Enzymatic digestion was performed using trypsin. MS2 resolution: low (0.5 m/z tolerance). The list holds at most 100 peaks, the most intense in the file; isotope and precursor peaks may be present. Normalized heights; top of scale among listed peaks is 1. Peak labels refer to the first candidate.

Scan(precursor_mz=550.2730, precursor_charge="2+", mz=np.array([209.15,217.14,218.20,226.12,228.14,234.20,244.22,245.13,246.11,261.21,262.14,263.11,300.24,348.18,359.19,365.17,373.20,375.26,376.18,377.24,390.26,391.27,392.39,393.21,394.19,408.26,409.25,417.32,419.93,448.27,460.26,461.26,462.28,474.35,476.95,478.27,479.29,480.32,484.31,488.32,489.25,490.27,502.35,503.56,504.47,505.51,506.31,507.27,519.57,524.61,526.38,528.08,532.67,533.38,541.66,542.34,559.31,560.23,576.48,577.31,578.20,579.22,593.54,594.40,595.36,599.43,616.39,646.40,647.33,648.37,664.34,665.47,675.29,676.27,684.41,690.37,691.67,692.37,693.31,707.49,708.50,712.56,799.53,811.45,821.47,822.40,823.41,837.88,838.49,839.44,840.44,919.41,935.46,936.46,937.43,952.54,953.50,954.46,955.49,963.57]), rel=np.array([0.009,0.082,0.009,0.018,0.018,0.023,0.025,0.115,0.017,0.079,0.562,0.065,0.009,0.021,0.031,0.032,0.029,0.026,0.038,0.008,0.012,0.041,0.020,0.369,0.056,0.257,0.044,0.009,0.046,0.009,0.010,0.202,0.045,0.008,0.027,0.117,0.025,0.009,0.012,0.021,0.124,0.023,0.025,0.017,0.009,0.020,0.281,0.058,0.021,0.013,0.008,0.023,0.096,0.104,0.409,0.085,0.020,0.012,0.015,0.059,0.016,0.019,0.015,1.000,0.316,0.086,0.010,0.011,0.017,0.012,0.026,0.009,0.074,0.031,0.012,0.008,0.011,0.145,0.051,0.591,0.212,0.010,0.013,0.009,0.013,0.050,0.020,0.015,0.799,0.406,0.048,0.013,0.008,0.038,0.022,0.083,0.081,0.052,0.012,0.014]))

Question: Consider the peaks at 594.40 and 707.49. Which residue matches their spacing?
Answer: The observed gap, 113.09, agrees with the residue mass of leucine or isoleucine (L/I), 113.08.

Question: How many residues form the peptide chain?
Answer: 8 residues long.

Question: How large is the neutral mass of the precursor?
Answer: The calculation (m/z − 1.00728) × 2 returns 1098.531 Da.

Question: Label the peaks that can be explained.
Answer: 261.21 -> y2+; 408.26 -> y3+; 594.40 -> y4+; 707.49 -> y5+; 838.49 -> y6+; 952.54 -> y7+; 262.14 -> b2+; 393.21 -> b3+; 506.31 -> b4+; 692.37 -> b5+; 953.50 -> b7+; 391.27 -> y3-NH3+; 577.31 -> y4-NH3+; 245.13 -> b2-NH3+; 375.26 -> b3-H2O+; 376.18 -> b3-NH3+; 488.32 -> b4-H2O+; 489.25 -> b4-NH3+; 675.29 -> b5-NH3+; 822.40 -> b6-NH3+; 936.46 -> b7-NH3+; 234.20 -> a2+; 365.17 -> a3+; 478.27 -> a4+; 664.34 -> a5+; 541.66 -> prec-H2O++; 377.24 -> b3-NH3+ isotope; 394.19 -> b3+ isotope; 409.25 -> y3+ isotope; 490.27 -> b4-NH3+ isotope; 507.27 -> b4+ isotope; 578.20 -> y4-NH3+ isotope; 595.36 -> y4+ isotope; 676.27 -> b5-NH3+ isotope; 693.31 -> b5+ isotope; 708.50 -> y5+ isotope; 823.41 -> b6-NH3+ isotope; 937.43 -> b7-NH3+ isotope; 954.46 -> b7+ isotope

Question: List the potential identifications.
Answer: FNMIWFNK
Confidence: confident

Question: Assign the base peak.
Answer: The ion at m/z 594.40 is y4+, corresponding to the last 4 residues (WFNK), charge 1+.